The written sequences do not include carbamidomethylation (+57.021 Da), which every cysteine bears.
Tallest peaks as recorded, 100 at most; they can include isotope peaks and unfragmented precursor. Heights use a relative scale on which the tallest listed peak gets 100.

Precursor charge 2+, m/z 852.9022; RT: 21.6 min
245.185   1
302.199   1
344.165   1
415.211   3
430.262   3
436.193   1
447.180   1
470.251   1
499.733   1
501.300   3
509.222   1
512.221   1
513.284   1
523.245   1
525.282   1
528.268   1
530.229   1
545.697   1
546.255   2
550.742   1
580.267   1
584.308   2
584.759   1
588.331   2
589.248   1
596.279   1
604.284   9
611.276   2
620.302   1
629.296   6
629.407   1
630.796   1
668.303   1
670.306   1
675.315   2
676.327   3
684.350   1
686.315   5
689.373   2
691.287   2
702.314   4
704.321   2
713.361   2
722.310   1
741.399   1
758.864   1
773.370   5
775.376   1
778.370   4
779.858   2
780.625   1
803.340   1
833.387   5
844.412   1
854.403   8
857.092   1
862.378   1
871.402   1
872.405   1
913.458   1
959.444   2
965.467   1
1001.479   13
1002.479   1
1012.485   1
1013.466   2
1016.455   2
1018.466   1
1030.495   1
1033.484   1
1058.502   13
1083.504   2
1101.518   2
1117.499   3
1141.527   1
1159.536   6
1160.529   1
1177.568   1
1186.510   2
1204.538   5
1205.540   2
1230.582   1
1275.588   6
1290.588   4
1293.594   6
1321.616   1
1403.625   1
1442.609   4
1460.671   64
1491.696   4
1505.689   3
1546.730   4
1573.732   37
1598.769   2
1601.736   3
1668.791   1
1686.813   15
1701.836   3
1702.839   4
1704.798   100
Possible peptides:
#1 VTVN[Deamidated]MTGPASAAPATCR - strong
PTMs: deamidation on N4 | Mass error: -4.2 ppm | Backbone bonds with an ion: 9 of 16 | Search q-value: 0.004 | Protein: guanosine-diphosphatase (PDIGIT_LOCUS14403, A0A9W4XUK6) | Protein positions: 411-427 | Precursor neutral mass: 1703.790 Da | Stretches of unproven order: V1-N4, P8-A9, P13-A14, T15-R17
Assignments: 415.211 b4+, 436.193 y3+, 546.255 b5+, 580.267 y12++, 604.284 y5+, 629.296 b6-H2O+, 675.315 y6+, 676.327 a7+, 686.315 b7-H2O+, 704.321 b7+, 833.387 y8+, 959.444 b10+, 1001.479 y10+, 1002.479 a11+, 1012.485 b11-H2O+, 1013.466 b11-NH3+, 1030.495 b11+, 1058.502 y11+, 1083.504 b12-H2O+, 1101.518 b12+, 1141.527 y12-H2O+, 1159.536 y12+, 1290.588 y13+, 1704.798 p+

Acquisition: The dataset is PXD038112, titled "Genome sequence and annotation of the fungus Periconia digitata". Sample source (organism): Periconia digitata. Experimental condition: strain: Y3 (CNCM I-4278); material: mycelium. Cleavage enzyme: trypsin. The instrument in this experiment was timsTOF Pro.